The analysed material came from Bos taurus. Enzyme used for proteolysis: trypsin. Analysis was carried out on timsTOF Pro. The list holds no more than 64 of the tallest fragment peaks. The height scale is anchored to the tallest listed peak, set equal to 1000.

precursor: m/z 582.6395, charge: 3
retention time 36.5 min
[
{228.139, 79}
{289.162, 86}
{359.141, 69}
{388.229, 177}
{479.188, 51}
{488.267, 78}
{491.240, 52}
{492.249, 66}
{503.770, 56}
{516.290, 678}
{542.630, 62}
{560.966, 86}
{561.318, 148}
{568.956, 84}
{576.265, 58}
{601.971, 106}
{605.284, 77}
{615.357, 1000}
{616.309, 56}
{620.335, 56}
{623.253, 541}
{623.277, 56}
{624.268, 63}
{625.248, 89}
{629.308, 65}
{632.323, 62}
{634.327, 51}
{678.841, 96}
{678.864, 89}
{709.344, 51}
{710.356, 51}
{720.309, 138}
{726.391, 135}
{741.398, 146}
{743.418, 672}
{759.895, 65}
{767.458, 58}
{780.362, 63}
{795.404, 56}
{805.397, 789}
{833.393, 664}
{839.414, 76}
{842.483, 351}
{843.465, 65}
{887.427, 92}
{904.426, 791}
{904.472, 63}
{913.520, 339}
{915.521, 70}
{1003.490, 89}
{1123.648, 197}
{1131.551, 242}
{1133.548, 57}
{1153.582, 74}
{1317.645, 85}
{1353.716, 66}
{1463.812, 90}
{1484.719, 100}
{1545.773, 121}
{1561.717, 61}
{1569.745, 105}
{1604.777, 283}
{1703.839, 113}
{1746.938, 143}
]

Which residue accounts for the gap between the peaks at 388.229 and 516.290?
The spacing comes out at 128.061. That corresponds to glutamine (Q), residue mass 128.059.

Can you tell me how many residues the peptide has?
Peptide length = 15 residues.

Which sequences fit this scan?
TVQM[+15.9949]M[+15.9949]PIAVQVQVNR
Confidence in the match: 99%

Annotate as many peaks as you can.
615.357 -> y5 | 904.426 -> b8 | 805.397 -> a7 | 516.290 -> y4 | 743.418 -> y6 | 833.393 -> b7 | 623.253 -> b5 | 842.483 -> y7 | 913.520 -> y8 | 1131.551 -> b10 | 1123.648 -> y10 | 388.229 -> y3 | 720.309 -> b6 | 726.391 -> y6-17 | 1545.773 -> y13 | 1003.490 -> b9 | 289.162 -> y2

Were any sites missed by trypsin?
No site was missed.

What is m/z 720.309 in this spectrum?
For m/z 720.309, the assignment is b6: the first 6 residues (TVQMMP), charge 1+.